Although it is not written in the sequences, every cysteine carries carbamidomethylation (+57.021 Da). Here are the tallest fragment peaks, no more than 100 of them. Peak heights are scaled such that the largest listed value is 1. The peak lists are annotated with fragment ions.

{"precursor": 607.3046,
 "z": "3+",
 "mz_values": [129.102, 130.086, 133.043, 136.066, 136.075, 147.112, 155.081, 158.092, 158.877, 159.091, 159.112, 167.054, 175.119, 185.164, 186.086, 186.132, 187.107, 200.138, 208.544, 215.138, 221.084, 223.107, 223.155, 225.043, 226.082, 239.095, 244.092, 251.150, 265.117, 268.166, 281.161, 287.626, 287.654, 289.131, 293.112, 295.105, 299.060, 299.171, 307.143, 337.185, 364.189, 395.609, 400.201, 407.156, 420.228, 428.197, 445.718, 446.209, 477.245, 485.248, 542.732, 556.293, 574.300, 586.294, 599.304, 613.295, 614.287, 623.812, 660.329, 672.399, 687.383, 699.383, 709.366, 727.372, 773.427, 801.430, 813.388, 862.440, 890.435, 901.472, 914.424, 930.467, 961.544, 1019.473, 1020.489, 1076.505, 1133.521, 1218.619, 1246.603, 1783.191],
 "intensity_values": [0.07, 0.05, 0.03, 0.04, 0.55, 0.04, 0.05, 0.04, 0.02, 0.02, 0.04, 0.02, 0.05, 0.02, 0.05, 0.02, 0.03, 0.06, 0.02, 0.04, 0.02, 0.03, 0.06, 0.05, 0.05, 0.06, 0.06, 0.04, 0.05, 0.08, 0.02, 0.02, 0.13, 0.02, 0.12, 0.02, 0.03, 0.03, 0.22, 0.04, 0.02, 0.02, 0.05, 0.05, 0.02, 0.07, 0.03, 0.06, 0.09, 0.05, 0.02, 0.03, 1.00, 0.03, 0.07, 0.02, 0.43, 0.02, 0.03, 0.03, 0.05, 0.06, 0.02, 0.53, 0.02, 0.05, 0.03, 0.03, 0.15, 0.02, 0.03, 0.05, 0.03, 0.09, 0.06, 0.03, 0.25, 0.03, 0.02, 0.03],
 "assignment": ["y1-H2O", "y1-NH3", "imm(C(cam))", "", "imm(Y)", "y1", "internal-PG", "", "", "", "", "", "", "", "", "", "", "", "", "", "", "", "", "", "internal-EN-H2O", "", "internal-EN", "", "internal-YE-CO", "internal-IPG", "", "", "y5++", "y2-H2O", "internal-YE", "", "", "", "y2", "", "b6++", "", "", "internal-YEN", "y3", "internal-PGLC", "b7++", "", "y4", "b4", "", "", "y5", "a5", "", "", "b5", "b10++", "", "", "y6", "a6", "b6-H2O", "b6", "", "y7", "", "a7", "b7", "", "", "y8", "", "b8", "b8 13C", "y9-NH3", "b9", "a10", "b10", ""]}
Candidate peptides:
* RQAEEIYENIPGLCK (very high, 99%)
Chemical formula: C78H126N22O26S
Backbone bonds with an ion: 11 of 14
Source protein: Ran-binding protein 6 (RANBP6, O60518)
Location: 35-49
Order not fixed by the main ion series: R1-E4

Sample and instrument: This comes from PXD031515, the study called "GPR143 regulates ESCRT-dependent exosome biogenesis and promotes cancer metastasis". The sample was sourced from Homo sapiens. MS/MS acquired on Q Exactive.